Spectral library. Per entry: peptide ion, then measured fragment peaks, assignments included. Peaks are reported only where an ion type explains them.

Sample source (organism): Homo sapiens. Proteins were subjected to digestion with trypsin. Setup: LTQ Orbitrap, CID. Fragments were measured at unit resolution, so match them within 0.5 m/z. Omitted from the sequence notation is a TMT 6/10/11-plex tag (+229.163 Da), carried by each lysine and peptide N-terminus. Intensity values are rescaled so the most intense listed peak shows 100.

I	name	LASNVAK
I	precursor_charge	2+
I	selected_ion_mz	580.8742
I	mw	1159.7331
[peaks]
315.2 | 24 = a(1) / 343.2 | 52 = b(1)
376.4 | 46 = y(1) / 386.3 | 7 = a(2)
414.3 | 34 = b(2) / 415.4 | 4 = b(2) 13C
447.2 | 54 = y(2) / 448.3 | 7 = y(2) 13C
473.3 | 4 = a(3) / 546.3 | 21 = y(3)
547.4 | 2 = y(3) 13C / 572.2 | 69 = precursor-H2O++
597.3 | 4 = b(4)-H2O / 615.3 | 33 = b(4)
616.5 | 5 = b(4) 13C / 643.4 | 5 = y(4)-NH3
660.3 | 24 = y(4) / 661.4 | 4 = y(4) 13C
686.5 | 21 = a(5) / 714.4 | 35 = b(5)
715.5 | 8 = b(5) 13C / 729.5 | 3 = y(5)-H2O
747.6 | 62 = y(5) / 785.4 | 24 = b(6)
786.4 | 6 = b(6) 13C / 818.7 | 100 = y(6)
Estimated probability: 99%

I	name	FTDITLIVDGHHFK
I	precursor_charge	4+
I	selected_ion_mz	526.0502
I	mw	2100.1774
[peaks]
330.8 | 3 = y(3)++ / 376.2 | 3 = y(1)
404.4 | 14 = b(5)++ / 427.9 | 14 = y(5)++
432.4 | 13 = y(9)+++ / 466.1 | 13 = y(10)+++
485.5 | 29 = y(6)++ / 503.7 | 2 = y(11)+++
517.4 | 11 = b(7)++ / 535.0 | 65 = y(7)++
582.4 | 3 = y(8)-H2O++ / 591.6 | 100 = y(8)++
593.3 | 8 = b(3) / 594.3 | 2 = b(3) 13C
648.2 | 34 = y(9)++ / 660.3 | 3 = y(3)
661.3 | 1 = y(3) 13C / 698.8 | 15 = y(10)++
706.3 | 12 = b(4) / 789.4 | 14 = b(5)-H2O
790.5 | 6 = b(5)-H2O 13C / 807.3 | 13 = b(5)
920.4 | 12 = b(6) / 921.5 | 7 = b(6) 13C
Estimated probability: 99%

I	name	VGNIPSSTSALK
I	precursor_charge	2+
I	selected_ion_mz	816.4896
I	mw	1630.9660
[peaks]
301.2 | 3 = a(1) / 329.3 | 6 = b(1)
376.2 | 11 = y(1) / 377.0 | 1 = y(1) 13C
386.2 | 2 = b(2) / 489.3 | 6 = y(2)
500.3 | 34 = b(3) / 501.1 | 4 = b(3) 13C
560.3 | 3 = y(3) / 585.3 | 28 = a(4)
613.5 | 40 = b(4) / 647.4 | 5 = y(4)
748.5 | 3 = y(5) / 807.8 | 25 = precursor-H2O++
835.5 | 3 = y(6) / 884.4 | 2 = b(7)
922.7 | 3 = y(7) / 985.6 | 3 = b(8)
1001.5 | 4 = y(8)-H2O / 1019.8 | 100 = y(8)
1072.7 | 2 = b(9) / 1125.6 | 2 = b(10)-H2O
1132.6 | 6 = y(9) / 1143.6 | 5 = b(10)
1144.6 | 1 = b(10) 13C / 1256.8 | 10 = b(11)
1257.8 | 1 = b(11) 13C / 1303.7 | 14 = y(11)
1304.7 | 2 = y(11) 13C
Estimated probability: 99%

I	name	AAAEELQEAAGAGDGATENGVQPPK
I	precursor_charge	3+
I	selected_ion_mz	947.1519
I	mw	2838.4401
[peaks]
376.2 | 14 = y(1) / 377.1 | 4 = y(1) 13C
473.2 | 5 = y(2) / 552.3 | 3 = y(3)-H2O
570.3 | 100 = y(3) / 571.3 | 27 = y(3) 13C
681.4 | 5 = y(4)-NH3 / 698.4 | 14 = y(4)
699.5 | 3 = y(4) 13C / 701.3 | 3 = b(5)
968.5 | 4 = y(7) / 1022.2 | 8 = b(20)++
1062.5 | 3 = b(21)-H2O++ / 1071.5 | 24 = b(8)
1072.4 | 17 = b(8) 13C / 1126.9 | 22 = b(22)-H2O++ or b(22)-NH3++
1135.8 | 20 = b(22)++ / 1142.5 | 9 = b(9)
1143.6 | 5 = b(9) 13C / 1213.5 | 26 = b(10)
1214.6 | 20 = b(10) 13C / 1270.6 | 5 = b(11)
1271.6 | 4 = b(11) 13C / 1341.6 | 29 = b(12)
1342.7 | 25 = b(12) 13C / 1398.6 | 2 = b(13)
1513.7 | 3 = b(14) / 1514.6 | 3 = b(14) 13C
1641.8 | 6 = b(16) / 1642.7 | 5 = b(16) 13C
Estimated probability: 99%